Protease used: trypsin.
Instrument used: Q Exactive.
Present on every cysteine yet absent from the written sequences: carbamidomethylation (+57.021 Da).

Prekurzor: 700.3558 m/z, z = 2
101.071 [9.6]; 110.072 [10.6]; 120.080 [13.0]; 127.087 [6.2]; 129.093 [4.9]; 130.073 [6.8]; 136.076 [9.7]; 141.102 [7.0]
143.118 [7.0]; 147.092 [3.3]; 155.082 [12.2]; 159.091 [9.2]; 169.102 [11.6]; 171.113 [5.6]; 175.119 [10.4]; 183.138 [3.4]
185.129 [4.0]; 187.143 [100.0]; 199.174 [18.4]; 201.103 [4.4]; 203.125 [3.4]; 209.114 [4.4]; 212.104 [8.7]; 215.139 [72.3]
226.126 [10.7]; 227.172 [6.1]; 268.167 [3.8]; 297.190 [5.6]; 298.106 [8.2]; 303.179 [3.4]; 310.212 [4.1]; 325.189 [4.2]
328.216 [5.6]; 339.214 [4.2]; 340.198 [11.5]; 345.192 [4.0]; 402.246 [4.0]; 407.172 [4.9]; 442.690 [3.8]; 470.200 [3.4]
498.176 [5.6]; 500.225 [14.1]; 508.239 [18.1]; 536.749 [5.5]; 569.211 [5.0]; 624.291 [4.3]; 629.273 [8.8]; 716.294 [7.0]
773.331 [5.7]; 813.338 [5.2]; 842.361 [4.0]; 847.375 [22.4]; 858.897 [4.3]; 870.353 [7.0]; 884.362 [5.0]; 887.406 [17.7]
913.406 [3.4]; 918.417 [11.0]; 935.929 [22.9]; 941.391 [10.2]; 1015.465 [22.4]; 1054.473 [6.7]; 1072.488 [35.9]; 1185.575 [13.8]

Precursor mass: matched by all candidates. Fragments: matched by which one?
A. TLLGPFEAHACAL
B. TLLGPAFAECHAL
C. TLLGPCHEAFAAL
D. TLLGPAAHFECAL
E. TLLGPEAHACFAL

Option B, TLLGPAFAECHAL.

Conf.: firm
Fragment matches: 110.072 [H immonium], 120.080 [F immonium], 127.087 [internal-GP-CO], 143.118 [internal-LG-CO], 155.082 [internal-GP], 171.113 [internal-LG], 185.129 [y2-H2O], 187.143 [a2], 215.139 [b2], 268.167 [internal-LGP], 310.212 [b3-H2O], 340.198 [y3], 498.176 [internal-AECH], 500.225 [y4], 508.239 [y9++], 536.749 [y10++], 629.273 [y5], 847.375 [y7], 918.417 [y8], 1015.465 [y9], 1054.473 [y10-H2O], 1072.488 [y10], 1185.575 [y11]